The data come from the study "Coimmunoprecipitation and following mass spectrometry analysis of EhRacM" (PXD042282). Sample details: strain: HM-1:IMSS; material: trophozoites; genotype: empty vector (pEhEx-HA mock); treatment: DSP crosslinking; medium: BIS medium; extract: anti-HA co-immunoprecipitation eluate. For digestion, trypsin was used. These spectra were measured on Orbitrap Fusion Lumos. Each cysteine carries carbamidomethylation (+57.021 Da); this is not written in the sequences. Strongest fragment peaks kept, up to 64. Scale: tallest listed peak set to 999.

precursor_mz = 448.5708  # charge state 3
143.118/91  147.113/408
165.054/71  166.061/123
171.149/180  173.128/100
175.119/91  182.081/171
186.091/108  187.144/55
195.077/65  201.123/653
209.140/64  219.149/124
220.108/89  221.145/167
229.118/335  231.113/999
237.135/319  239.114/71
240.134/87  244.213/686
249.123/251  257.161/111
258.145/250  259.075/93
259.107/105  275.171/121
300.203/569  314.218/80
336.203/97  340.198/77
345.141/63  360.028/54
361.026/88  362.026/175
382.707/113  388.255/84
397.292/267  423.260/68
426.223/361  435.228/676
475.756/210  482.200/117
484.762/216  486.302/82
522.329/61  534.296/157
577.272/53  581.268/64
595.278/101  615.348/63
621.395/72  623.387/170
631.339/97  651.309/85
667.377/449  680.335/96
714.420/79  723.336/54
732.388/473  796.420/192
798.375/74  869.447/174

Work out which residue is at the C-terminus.
It is lysine (K).

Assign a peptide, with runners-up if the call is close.
EFVVHTNEIQK
How sure: secure, 99%
Close rivals: none found

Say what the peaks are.
435.228 y7++, 732.388 y6+, 147.113 y1+, 426.223 y7-H2O++, 249.123 a2+, 258.145 y2-NH3+, 484.762 y8++, 475.756 y8-H2O++, 869.447 y7+, 534.296 y9++, 275.171 y2+, 482.200 internal HTNE, 257.161 y2-H2O+, 259.107 b2-H2O+, 336.203 internal VVH, 631.339 y5+, 388.255 y3+, 345.141 internal TNE

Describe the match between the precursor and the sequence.
Referenced to the computed m/z of 448.5700, the error is +1.8 ppm.

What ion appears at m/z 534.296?
The m/z 534.296 peak is y9++, meaning the last 9 residues (VVHTNEIQK), charge 2+.

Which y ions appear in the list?
y1, y2, y3, y5, y6, y7, y8 and y9.

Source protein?
BRO1 domain-containing protein (EHI_167710, C4M7Z2), residues 571 to 581.